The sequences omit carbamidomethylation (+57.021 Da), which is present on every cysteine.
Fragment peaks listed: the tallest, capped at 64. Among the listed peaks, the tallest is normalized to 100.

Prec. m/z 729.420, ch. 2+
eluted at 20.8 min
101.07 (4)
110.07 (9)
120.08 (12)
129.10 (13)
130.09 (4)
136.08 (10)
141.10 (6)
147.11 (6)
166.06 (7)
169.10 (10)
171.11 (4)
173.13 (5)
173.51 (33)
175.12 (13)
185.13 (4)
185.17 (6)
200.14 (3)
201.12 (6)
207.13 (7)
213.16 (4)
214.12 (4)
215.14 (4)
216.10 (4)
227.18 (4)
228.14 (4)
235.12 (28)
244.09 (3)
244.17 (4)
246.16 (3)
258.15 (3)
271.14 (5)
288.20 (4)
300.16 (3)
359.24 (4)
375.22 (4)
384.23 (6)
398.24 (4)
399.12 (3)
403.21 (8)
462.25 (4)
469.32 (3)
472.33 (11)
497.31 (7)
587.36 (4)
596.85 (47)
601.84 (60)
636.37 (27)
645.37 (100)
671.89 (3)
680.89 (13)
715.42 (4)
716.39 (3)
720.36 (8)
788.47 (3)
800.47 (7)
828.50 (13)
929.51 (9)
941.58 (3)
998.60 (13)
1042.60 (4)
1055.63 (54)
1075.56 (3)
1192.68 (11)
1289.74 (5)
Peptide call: PAPHGGILQDLIAR, confident
Chemical formula: C65H108N20O18
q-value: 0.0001
Protein: Sulfate adenylyltransferase (MET3, P08536)
Protein's organism: Saccharomyces cerevisiae
Order not shown by the fragments: none
Fragment ions:
101.07 (4) immonium Q
110.07 (9) immonium H
120.08 (12) unknown
129.10 (13) unknown
130.09 (4) unknown
136.08 (10) unknown
141.10 (6) a2
147.11 (6) unknown
166.06 (7) unknown
169.10 (10) b2
171.11 (4) internal GI
173.13 (5) unknown
173.51 (33) unknown
175.12 (13) y1
185.13 (4) internal IA
185.17 (6) unknown
200.14 (3) unknown
201.12 (6) unknown
207.13 (7) internal PH-CO
213.16 (4) unknown
214.12 (4) unknown
215.14 (4) unknown
216.10 (4) internal QD-CO
227.18 (4) internal IL
228.14 (4) internal GGI
235.12 (28) internal PH
244.09 (3) internal QD
244.17 (4) unknown
246.16 (3) y2
258.15 (3) unknown
271.14 (5) unknown
288.20 (4) unknown
300.16 (3) unknown
359.24 (4) y3
375.22 (4) a4
384.23 (6) unknown
398.24 (4) unknown
399.12 (3) unknown
403.21 (8) b4
462.25 (4) internal PHGGI
469.32 (3) unknown
472.33 (11) y4
497.31 (7) unknown
587.36 (4) y5
596.85 (47) y11++
601.84 (60) unknown
636.37 (27) y12-H2O++
645.37 (100) y12++
671.89 (3) y13-H2O++
680.89 (13) y13++
715.42 (4) y6
716.39 (3) unknown
720.36 (8) unknown
788.47 (3) unknown
800.47 (7) unknown
828.50 (13) y7
929.51 (9) unknown
941.58 (3) y8
998.60 (13) y9
1042.60 (4) unknown
1055.63 (54) y10
1075.56 (3) unknown
1192.68 (11) y11
1289.74 (5) y12

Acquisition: The sample is from Saccharomyces cerevisiae. Sample conditions: method: nano C18 LC, Orbitrap Fusion DDA, label-free. Digestion was done with trypsin. Acquired with HCD fragmentation.